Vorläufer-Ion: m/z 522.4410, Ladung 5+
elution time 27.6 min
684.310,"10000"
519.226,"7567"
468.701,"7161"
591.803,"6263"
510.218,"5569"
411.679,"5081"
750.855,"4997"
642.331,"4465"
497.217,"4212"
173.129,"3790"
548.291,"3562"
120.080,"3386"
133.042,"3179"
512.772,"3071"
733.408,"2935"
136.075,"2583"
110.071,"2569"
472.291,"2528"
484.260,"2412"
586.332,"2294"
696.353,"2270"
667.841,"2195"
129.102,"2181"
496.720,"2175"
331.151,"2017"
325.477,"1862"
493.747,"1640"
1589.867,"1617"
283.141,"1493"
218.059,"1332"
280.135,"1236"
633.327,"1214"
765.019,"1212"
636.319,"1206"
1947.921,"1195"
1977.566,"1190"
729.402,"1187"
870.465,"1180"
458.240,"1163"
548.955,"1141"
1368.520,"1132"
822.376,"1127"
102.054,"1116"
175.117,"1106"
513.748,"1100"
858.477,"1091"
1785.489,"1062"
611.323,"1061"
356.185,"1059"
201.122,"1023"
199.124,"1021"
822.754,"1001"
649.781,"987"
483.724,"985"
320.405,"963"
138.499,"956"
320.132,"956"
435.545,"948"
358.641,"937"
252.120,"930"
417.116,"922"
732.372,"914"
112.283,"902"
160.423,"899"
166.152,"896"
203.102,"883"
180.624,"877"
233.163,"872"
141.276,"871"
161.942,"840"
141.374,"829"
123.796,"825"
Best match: HVHEFGDNTAGC(+57.02)TSAGPHFNPLSR, 0.99
Modifications: carbamidomethylation on C12
Elemental formula: C111H162N36O36S
Calculated mass: 2607.1673 Da
Precursor error: +0.5 ppm
Share of listed intensity explained: 53%
Bond coverage: 15 of 23
Identified fragments: 519.23 is b9 2+ | 468.70 is b8 2+ | 591.80 is y11 2+ | 510.22 is b9-H2O 2+ | 411.68 is b7 2+ | 750.86 is y14 2+ | 642.33 is y12 2+ | 173.13 is int. LS-CO | 548.29 is y10 2+ | 120.08 is imm(F) | 133.04 is imm(C(cam)) | 512.77 is y9 2+ | 733.41 is y6 | 110.07 is imm(H) | 472.29 is y4 | 484.26 is y8 2+ | 586.33 is y5 | 218.06 is int. GC(+57.02) | 633.33 is y12-H2O 2+ | 870.47 is y7 | 102.05 is imm(E) | 175.12 is y1 | 356.19 is b3-H2O | 201.12 is int. LS | 252.12 is b4 2+

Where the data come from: The sample material stems from Homo sapiens. Dissociation method: HCD.